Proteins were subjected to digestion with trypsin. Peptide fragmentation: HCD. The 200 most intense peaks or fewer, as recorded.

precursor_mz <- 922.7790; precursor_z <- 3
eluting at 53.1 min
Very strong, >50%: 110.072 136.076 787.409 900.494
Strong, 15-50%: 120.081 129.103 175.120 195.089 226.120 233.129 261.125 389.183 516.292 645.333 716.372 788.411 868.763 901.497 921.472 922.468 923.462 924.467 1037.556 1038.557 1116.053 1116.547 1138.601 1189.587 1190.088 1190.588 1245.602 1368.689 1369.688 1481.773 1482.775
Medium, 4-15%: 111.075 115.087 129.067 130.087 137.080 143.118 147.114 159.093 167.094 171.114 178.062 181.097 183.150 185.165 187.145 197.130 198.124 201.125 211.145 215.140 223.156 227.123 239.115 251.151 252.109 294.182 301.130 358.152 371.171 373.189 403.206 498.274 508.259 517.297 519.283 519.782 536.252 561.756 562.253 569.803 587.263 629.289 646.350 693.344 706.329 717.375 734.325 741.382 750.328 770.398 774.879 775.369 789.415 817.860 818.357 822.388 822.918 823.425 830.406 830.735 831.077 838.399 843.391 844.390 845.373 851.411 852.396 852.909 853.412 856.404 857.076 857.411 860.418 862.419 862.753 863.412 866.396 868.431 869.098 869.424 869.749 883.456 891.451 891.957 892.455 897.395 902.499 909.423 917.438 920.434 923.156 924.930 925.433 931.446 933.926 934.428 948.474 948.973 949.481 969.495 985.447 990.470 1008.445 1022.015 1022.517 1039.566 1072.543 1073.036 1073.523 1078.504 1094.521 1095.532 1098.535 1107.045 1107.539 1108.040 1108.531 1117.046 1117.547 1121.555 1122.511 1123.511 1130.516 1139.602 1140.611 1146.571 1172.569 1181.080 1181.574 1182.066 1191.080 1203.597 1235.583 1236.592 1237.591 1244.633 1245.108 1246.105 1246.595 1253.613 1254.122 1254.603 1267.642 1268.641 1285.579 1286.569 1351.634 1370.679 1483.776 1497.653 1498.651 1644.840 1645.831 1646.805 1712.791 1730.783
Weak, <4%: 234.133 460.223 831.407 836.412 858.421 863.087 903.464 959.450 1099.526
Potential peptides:
- YPQFSTFNHYLTETHLAAEINNR (99%)
PTMs: none; Molecular formula: C125H180N34O38; Calculated monoisotopic mass: 2765.3198 Da; Backbone bonds with an ion: 21 of 22; Neutral mass: 2765.315 Da; Order not fixed by the main ion series: none
Ion assignments: 110.072 = imm(H); 111.075 = imm(H) M+1; 120.081 = imm(F); 136.076 = imm(Y); 137.080 = imm(Y) M+1; 175.120 = y1; 187.145 = int(LT-CO); 197.130 = int(LT-H2O); 198.124 = int(PQ-CO); 215.140 = int(LT); 223.156 = int(HL-CO); 226.120 = int(PQ); 227.123 = int(PQ) M+1; 233.129 = a2; 234.133 = a2 M+1; 239.115 = int(TH); 251.151 = int(HL); 252.109 = int(NH); 261.125 = b2; 301.130 = int(HY); 371.171 = b3-H2O; 373.189 = int(PQF); 389.183 = b3; 403.206 = y3; 460.223 = int(PQFS); 508.259 = a4; 516.292 = y4; 517.297 = y4 M+1; 519.283 = y9++; 519.782 = y9++ M+1; 536.252 = b4; 561.756 = b9++; 562.253 = b9++ M+1; 569.803 = y10++; 645.333 = y5; 706.329 = b6-H2O; 716.372 = y6; 717.375 = y6 M+1; 787.409 = y7; 788.411 = y7 M+1; 789.415 = y7 M+2; 822.918 = y14++; 823.425 = y14++ M+1; 856.404 = b14-H2O++; 868.431 = y22+++; 868.763 = y22+++ M+1; 869.098 = y22+++ M+2; 891.451 = y15++; 891.957 = y15++ M+1; 892.455 = y15++ M+2; 900.494 = y8; 901.497 = y8 M+1; 902.499 = y8 M+2; 924.930 = b15-H2O++; 925.433 = b15-H2O++ M+1; 933.926 = b15++; 934.428 = b15++ M+1; 948.474 = y16++; 948.973 = y16++ M+1; 949.481 = y16++ M+2; 985.447 = b8; 990.470 = b16++; 1022.015 = y17++; 1022.517 = y17++ M+1; 1037.556 = y9; 1038.557 = y9 M+1; 1039.566 = y9 M+2; 1072.543 = y18++; 1073.036 = y18++ M+1; 1107.045 = y19-H2O++; 1107.539 = y19-NH3++; 1108.040 = y19-NH3++ M+1; 1116.053 = y19++; 1116.547 = y19++ M+1; 1117.046 = y19++ M+2; 1117.547 = y19++ M+3; 1122.511 = b9; 1123.511 = b9 M+1; 1138.601 = y10; 1139.602 = y10 M+1; 1140.611 = y10 M+2; 1181.080 = y20-NH3++; 1181.574 = y20-NH3++ M+1; 1182.066 = y20-NH3++ M+2; 1189.587 = y20++; 1190.088 = y20++ M+1; 1190.588 = y20++ M+2; 1191.080 = y20++ M+3; 1245.108 = y21-NH3++; 1245.602 = y21-NH3++ M+1; 1246.105 = y21-NH3++ M+2; 1253.613 = y21++; 1254.122 = y21++ M+1; 1267.642 = y11; 1268.641 = y11 M+1; 1285.579 = b10; 1368.689 = y12; 1369.688 = y12 M+1; 1481.773 = y13; 1482.775 = y13 M+1; 1483.776 = y13 M+2; 1644.840 = y14; 1645.831 = y14 M+1